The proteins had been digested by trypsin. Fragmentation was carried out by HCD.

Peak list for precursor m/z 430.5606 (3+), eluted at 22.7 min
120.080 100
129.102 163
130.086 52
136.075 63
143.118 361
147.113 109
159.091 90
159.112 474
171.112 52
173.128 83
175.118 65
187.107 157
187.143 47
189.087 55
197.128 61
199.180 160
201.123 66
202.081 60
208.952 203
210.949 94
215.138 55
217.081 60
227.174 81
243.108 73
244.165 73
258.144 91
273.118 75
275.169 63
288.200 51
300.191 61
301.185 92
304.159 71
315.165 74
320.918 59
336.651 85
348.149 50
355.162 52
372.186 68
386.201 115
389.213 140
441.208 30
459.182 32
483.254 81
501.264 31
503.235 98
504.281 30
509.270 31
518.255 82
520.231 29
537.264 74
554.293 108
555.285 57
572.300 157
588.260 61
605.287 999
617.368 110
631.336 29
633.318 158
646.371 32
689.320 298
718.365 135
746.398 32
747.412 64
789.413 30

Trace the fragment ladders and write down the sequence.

The precursor ion at m/z 430.5606 carries charge 3+, so its neutral mass is 1288.660 Da.

y series (read from the C-terminus; start 19.018, water plus a proton):
y1 147.113: +128.095 = K
y2 275.169: +128.056 = Q
y3 389.213: +114.044 = N
y4 518.255: +129.042 = E
y5 605.287: +87.032 = S
y6 718.365: +113.078 = L/I
y7 789.413: +71.048 = A
Difference between MH+ and the last y ion: 500.25 = a gap that this step does not resolve

b series, N-terminal end first, starting from the mass of a proton (1.007):
b2 187.107: +186.100 = a gap that fits S + V (order open)
b3 300.191: +113.084 = L/I
b5 501.264: +201.073 = a gap that fits N + S (order open)
b6 572.300: +71.036 = A

That gives [186.100]L[201.073]ALSENQK; these steps do not settle the rest. L stands for leucine or isoleucine, which have the same mass.

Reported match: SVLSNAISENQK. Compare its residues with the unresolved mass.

SV accounts for the 186.100 gap (calc. 186.100).
SN accounts for the 201.073 gap (calc. 201.075).
Peptide mass: 1288.662 Da (calculated).

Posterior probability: 99%
Fragment assignments:
605.29 → y5
159.11 → a2
129.10 → y1-H2O
187.11 → b2
572.30 → b6
389.21 → y3
718.37 → y6
386.20 → y7-H2O^2+
147.11 → y1
554.29 → b6-H2O
258.14 → y2-NH3
173.13 → int. LS-CO
518.26 → y4
483.25 → b5-H2O
273.12 → int. SNA
315.17 → int. LSN
243.11 → int. NQ
372.19 → y3-NH3
201.12 → int. LS
275.17 → y2
588.26 → y5-NH3
300.19 → b3
202.08 → int. SN
217.08 → int. SE
189.09 → int. SE-CO
130.09 → y1-NH3
459.18 → int. SENQ
501.26 → b5
789.41 → y7